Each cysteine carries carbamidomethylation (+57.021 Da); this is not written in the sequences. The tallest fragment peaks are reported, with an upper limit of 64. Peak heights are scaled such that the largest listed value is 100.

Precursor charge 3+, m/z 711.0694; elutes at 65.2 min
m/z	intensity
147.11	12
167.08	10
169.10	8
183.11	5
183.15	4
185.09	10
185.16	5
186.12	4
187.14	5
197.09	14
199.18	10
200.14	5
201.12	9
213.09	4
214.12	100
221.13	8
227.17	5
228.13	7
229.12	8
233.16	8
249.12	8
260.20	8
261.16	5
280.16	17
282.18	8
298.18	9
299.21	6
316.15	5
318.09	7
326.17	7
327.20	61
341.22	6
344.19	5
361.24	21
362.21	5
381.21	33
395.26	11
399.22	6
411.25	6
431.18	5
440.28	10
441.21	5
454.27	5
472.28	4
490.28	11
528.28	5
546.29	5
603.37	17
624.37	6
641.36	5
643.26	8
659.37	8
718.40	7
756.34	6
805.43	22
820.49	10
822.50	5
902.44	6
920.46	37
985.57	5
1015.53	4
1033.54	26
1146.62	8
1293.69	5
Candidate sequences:
  VNIIPSLTFLLDSDLETLK, 99%
Bonds covered: 15 of 18; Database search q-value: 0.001; Precursor neutral mass: 2130.186 Da; Cleavage: one end was not made by the enzyme; Order not shown by the fragments: V1-N2, P5-S6, L7-T8
Identified fragments: 147.11 (y1), 260.20 (y2), 361.24 (y3), 490.28 (y4), 603.37 (y5), 718.40 (y6), 805.43 (y7), 920.46 (y8), 1033.54 (y9), 1146.62 (y10), 1293.69 (y11), 214.12 (b2), 327.20 (b3), 440.28 (b4), 624.37 (b6), 985.57 (b9), 472.28 (y4-H2O), 902.44 (y8-H2O), 1015.53 (y9-H2O), 197.09 (b2-NH3), 820.49 (b8-H2O), 186.12 (a2), 299.21 (a3), 167.08 (internal PS-H2O), 183.11 (internal SL-H2O), 185.09 (internal PS), 199.18 (internal II-CO), 200.14 (internal NI-CO), 201.12 (internal SL), 221.13 (internal TF-CO), 227.17 (internal II), 228.13 (internal NI), 229.12 (internal LD), 233.16 (internal FL-CO), 249.12 (internal TF), 261.16 (internal FL), 280.16 (internal IPS-H2O), 298.18 (internal IPS), 316.15 (internal LDS), 318.09 (internal DSD), 341.22 (internal NII), 344.19 (internal LTF-H2O), 362.21 (internal LTF), 399.22 (internal PSLT), 431.18 (internal LDSD), 546.29 (internal PSLTF), 659.37 (internal PSLTFL)

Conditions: Enzyme: trypsin. For these spectra the fragmentation method was HCD.